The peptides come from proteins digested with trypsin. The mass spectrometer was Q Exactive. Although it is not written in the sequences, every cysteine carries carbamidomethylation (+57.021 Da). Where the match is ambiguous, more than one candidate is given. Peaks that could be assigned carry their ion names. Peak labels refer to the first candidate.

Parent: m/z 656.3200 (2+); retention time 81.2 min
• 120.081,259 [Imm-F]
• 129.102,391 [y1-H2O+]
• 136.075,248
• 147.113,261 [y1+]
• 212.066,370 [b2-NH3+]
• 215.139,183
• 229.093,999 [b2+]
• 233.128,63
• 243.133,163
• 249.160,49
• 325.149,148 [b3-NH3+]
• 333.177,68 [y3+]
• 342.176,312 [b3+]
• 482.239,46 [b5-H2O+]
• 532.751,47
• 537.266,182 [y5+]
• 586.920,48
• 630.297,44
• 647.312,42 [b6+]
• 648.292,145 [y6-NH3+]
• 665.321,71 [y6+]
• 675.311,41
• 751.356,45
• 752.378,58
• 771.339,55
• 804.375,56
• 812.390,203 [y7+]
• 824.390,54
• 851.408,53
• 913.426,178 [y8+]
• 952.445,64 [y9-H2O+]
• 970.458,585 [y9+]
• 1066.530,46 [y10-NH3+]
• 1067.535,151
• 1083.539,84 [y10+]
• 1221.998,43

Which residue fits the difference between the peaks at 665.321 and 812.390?
The spacing comes out at 147.069. That corresponds to phenylalanine (F), residue mass 147.068.

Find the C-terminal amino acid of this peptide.
Lysine, K.

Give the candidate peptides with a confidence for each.
NNLGTFQGFDAK, very strong, 99%

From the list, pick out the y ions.
y1, y3, y5, y6, y7, y8, y9 and y10.